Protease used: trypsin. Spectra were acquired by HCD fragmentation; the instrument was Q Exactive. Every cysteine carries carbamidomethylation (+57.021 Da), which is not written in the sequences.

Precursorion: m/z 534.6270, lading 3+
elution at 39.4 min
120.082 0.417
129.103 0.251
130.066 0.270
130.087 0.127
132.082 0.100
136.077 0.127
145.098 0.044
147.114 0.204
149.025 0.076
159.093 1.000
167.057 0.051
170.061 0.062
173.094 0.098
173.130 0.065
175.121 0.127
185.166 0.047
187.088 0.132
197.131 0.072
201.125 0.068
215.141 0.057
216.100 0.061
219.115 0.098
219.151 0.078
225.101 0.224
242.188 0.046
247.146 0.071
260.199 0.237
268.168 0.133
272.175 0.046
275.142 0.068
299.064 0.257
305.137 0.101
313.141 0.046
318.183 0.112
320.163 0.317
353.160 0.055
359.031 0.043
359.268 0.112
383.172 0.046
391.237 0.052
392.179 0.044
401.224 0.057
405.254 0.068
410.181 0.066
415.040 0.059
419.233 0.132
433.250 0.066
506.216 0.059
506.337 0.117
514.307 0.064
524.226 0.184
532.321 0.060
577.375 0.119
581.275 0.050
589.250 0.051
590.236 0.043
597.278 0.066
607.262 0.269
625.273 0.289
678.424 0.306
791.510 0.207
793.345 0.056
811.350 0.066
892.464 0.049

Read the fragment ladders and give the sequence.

Charge 3+ and m/z 534.6270 put the neutral mass of the precursor at 1600.859 Da.

Series: y; read from: C-terminus; start: water plus a proton (19.018):
y1 147.114: +128.096 = K
y2 260.199: +113.085 = L/I
y3 359.268: +99.069 = V
y4 506.337: +147.069 = F
y5 577.375: +71.038 = A
y6 678.424: +101.049 = T
y7 791.510: +113.086 = L/I
Last y ion to whole peptide (MH+): 810.36 = a gap, left open

b ladder, read from the N-terminal end, beginning with a proton (1.007):
b2 225.101: +224.094 = a gap that fits H + S (order open)
b3 353.160: +128.059 = Q
b4 410.181: +57.021 = G
b5 524.226: +114.045 = N
b6 625.273: +101.047 = T
b7 811.350: +186.077 = W

Partial sequence: <224.094>QGNTWLTAFVLK. Mass does not tell L from I, so L stands for either.

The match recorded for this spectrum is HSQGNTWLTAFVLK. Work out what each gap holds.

HS accounts for the 224.094 gap (calc. 224.091).
Peptide mass: 1600.836 Da (calculated).

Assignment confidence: 99%
Fragment annotation: 120.082 [imm. F], 129.103 [y1-H2O], 130.087 [y1-NH3], 145.098 [int. TA-CO], 147.114 [y1], 159.093 [imm. W], 173.094 [int. TA], 197.131 [int. LT-H2O], 215.141 [int. LT], 216.100 [int. SQ], 219.115 [int. AF], 219.151 [int. FV-CO], 225.101 [b2], 242.188 [y2-H2O], 247.146 [int. FV], 260.199 [y2], 313.141 [b6²⁺], 318.183 [int. AFV], 320.163 [int. TAF], 353.160 [b3], 359.268 [y3], 401.224 [int. TWL], 410.181 [b4], 419.233 [int. TAFV], 433.250 [int. LTAF], 506.216 [b5-H2O], 506.337 [y4], 524.226 [b5], 577.375 [y5], 597.278 [a6], 607.262 [b6-H2O], 625.273 [b6], 678.424 [y6], 791.510 [y7], 793.345 [b7-H2O], 811.350 [b7]